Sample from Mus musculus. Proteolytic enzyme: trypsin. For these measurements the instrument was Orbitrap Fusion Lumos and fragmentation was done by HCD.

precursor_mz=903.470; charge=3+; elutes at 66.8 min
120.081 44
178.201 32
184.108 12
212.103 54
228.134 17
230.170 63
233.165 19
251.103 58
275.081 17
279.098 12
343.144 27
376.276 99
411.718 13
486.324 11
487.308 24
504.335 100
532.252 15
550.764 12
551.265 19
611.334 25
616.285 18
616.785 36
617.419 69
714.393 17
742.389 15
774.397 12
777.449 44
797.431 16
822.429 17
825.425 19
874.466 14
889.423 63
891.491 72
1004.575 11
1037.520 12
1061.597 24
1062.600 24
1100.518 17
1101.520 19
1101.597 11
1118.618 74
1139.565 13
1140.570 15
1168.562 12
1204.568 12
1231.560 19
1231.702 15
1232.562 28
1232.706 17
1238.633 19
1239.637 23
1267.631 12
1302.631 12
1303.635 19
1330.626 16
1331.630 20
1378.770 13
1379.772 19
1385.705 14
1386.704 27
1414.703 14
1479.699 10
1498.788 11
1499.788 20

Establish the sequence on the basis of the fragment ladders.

Neutral mass 2707.388 Da (precursor m/z 903.470, 3+).

Starting from water plus a proton (19.018), the y series reads from the C-terminus:
y1 376.276: +357.258 = K(+229.16)
y2 504.335: +128.059 = Q
y3 617.419: +113.084 = L/I
y4 777.449: +160.030 = C(+57.02)
y5 891.491: +114.042 = N
y6 1004.575: +113.084 = L/I
y7 1061.597: +57.022 = G
y8 1118.618: +57.021 = G
y9 1231.702: +113.084 = L/I
y10 1378.770: +147.068 = F
Step from the last y ion to MH+: 1329.63 = an unread stretch

b series, read from the N-terminus, beginning at a proton (1.007):
b2 279.098: +278.091 = maybe D + Y, or F + M, or M + M(+15.99); order not shown
b4 532.252: +253.154 = maybe P + R; order not shown
b6 742.389: +210.137 = maybe L/I + P; order not shown
b7 889.423: +147.034 = M(+15.99)
b9 1100.518: +211.095 = maybe N + P; order not shown
b10 1231.560: +131.042 = M
b11 1330.626: +99.066 = V

Together the steps give {278.091}{253.154}{210.137}M(ox){211.095}MVFLGGLNC(cam)LQK(tmt), with each open stretch written as its mass. Read L as L or I.

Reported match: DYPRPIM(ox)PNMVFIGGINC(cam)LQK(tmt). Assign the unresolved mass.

DY weighs 278.090, for the gap of 278.091.
PR weighs 253.154, for the gap of 253.154.
PI weighs 210.137, for the gap of 210.137.
PN weighs 211.096, for the gap of 211.095.
Whole peptide: calculated 2707.385 Da, measured 2707.388.

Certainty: high
Interpreted peaks: {"504.34": "y2", "376.28": "y1", "1118.62": "y8", "891.49": "y5", "617.42": "y3", "230.17": "cleaved tag", "889.42": "b7", "251.10": "a2", "212.10": "internal PN", "120.08": "immonium F", "777.45": "y4", "1232.56": "b10 isotope", "343.14": "internal PNM", "611.33": "internal PRPIM(ox)", "1062.60": "y7 isotope", "1061.60": "y7", "487.31": "y2-NH3", "1331.63": "b11 isotope", "1101.52": "b9 isotope", "1303.64": "a11 isotope", "825.43": "b7-CH4SO", "1379.77": "y10 isotope", "1231.56": "b10", "616.29": "b10^2", "1100.52": "b9", "275.08": "internal NC(cam)", "1232.71": "y9 isotope", "714.39": "a6", "228.13": "internal IN", "1330.63": "b11", "532.25": "b4", "742.39": "b6", "1231.70": "y9", "874.47": "y5-NH3", "1378.77": "y10", "184.11": "internal PN-CO", "279.10": "b2", "550.76": "b9^2", "1302.63": "a11", "1101.60": "y8-NH3", "486.32": "y2-H2O", "1004.58": "y6"}